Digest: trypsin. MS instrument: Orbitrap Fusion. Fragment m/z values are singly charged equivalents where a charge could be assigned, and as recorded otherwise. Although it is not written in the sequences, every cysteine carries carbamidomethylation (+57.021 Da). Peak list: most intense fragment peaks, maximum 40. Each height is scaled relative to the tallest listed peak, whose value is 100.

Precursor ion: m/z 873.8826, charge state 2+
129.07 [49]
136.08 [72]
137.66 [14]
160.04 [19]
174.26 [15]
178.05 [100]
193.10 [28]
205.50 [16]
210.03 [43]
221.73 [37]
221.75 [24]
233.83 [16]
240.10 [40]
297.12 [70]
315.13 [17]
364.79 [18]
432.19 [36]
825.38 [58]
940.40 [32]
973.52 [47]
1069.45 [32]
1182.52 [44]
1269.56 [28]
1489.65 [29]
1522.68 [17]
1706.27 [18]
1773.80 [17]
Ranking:
1. EQGYSLEDSYQNASR, 0.99
Formula: C72H107N21O30 | Mass error: +0.8 ppm | Backbone bonds with an ion: 7 of 14 | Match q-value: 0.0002 | Observed mass: 1745.751 Da | Stretches of unproven order: E1-Q2, S9-R15
Interpreted peaks: 136.08 imm Y, 240.10 b2-18, 297.12 b3-18, 315.13 b3, 825.38 y7, 940.40 y8, 1069.45 y9, 1182.52 y10, 1269.56 y11, 1489.65 y13